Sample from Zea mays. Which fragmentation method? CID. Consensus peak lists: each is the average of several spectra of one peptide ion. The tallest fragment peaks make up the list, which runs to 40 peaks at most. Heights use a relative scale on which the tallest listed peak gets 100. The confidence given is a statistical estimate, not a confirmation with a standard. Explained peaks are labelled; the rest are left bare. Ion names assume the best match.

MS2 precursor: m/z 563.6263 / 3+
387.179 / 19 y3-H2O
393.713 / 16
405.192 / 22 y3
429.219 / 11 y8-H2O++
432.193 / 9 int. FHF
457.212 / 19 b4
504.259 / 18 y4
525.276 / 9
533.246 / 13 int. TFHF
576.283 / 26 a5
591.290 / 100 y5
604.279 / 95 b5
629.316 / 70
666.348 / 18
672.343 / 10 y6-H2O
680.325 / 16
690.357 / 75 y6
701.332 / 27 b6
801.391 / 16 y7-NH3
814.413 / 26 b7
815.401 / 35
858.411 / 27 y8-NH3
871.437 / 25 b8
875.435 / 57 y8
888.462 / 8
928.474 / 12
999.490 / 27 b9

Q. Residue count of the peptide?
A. 15 residues in total.

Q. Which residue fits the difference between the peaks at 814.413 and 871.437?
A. Peak-to-peak difference 57.024; matches glycine (G), residue mass 57.021.

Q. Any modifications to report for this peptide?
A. Modifications to report: none.

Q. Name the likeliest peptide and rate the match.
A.
  ATFHFPIGQVSVEEK	99%

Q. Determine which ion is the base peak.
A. The peak at m/z 591.290 comes from y5, that is, the last 5 residues (SVEEK), charge 1+.

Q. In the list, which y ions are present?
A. y3, y4, y5, y6 and y8.